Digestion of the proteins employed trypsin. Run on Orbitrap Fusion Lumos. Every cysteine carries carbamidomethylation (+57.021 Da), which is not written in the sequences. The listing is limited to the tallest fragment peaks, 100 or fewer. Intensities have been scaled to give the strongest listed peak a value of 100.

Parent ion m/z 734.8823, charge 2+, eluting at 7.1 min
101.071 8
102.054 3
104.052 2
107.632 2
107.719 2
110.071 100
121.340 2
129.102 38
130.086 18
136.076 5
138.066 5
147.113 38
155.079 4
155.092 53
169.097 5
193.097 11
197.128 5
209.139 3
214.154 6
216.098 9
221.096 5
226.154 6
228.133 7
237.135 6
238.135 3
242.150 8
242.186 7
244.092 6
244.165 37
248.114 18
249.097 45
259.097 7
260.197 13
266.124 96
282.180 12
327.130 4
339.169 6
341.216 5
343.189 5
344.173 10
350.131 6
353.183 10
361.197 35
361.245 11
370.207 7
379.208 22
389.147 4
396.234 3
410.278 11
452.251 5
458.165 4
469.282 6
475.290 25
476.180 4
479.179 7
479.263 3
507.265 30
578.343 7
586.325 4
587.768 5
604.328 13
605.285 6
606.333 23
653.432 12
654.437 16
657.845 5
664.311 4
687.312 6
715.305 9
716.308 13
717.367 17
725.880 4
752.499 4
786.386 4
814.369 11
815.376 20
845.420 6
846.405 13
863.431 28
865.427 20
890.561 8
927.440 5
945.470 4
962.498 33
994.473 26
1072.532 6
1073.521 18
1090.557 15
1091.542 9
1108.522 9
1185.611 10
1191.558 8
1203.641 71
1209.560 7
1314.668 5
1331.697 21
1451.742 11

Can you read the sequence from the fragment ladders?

The neutral mass is 1467.750 Da for the 2+ precursor at m/z 734.8823.

y series read C-terminus first; origin at water plus a proton (19.018):
y1 147.113: +128.095 = K
y2 260.197: +113.084 = L/I
y3 361.245: +101.048 = T
y4 475.290: +114.045 = N
y5 604.328: +129.038 = E
y7 863.431: +259.103 = a gap consistent with C(+57.02) + V, or M + Q
y8 962.498: +99.067 = V
y9 1090.557: +128.059 = Q
y10 1203.641: +113.084 = L/I
y11 1331.697: +128.056 = Q
Last y ion to whole peptide (MH+): 137.06 = H

The b series goes from the N-terminus, and its starting value is a proton (1.007):
b2 266.124: +265.117 = a gap consistent with H + Q
b3 379.208: +113.084 = L/I
b4 507.265: +128.057 = Q
b5 606.333: +99.068 = V
b7 865.427: +259.094 = a gap consistent with C(+57.02) + V, or M + Q
b8 994.473: +129.046 = E
b9 1108.522: +114.049 = N
b10 1209.560: +101.038 = T
MH+ - H2O - last b ion: 241.19 = a gap consistent with K + L/I

Sequence with mass gaps: HQLQV[259.094]ENTLK. Read L as L or I.

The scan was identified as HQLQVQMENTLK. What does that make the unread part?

259.094: QM, 259.099 by calculation
Total: 1467.750 Da calculated, 1467.750 Da from the precursor.

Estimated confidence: 99%
Explained peaks: Q immonium = 101.071 | E immonium = 102.054 | M immonium = 104.052 | H immonium = 110.071 | y1-H2O+ = 129.102 | y1-NH3+ = 130.086 | y1+ = 147.113 | internal QL-CO = 214.154 | internal NT = 216.098 | internal QV = 228.133 | internal QL = 242.150 | y2-H2O+ = 242.186 | internal EN = 244.092 | b2-H2O+ = 248.114 | b2-NH3+ = 249.097 | y2+ = 260.197 | b2+ = 266.124 | internal LQV = 341.216 | b3-H2O+ = 361.197 | y3+ = 361.245 | internal QLQ = 370.207 | b3+ = 379.208 | internal QME = 389.147 | y4+ = 475.290 | internal MENT = 476.180 | b4+ = 507.265 | a5+ = 578.343 | y5-H2O+ = 586.325 | y5+ = 604.328 | b10++ = 605.285 | b5+ = 606.333 | y11-NH3++ = 657.845 | b6-NH3+ = 717.367 | parent-H2O++ = 725.880 | y7-H2O+ = 845.420 | y7-NH3+ = 846.405 | y7+ = 863.431 | b7+ = 865.427 | y8-NH3+ = 945.470 | y8+ = 962.498 | b8+ = 994.473 | y9-H2O+ = 1072.532 | y9-NH3+ = 1073.521 | y9+ = 1090.557 | b9+ = 1108.522 | y10-H2O+ = 1185.611 | b10-H2O+ = 1191.558 | y10+ = 1203.641 | b10+ = 1209.560 | y11-NH3+ = 1314.668 | y11+ = 1331.697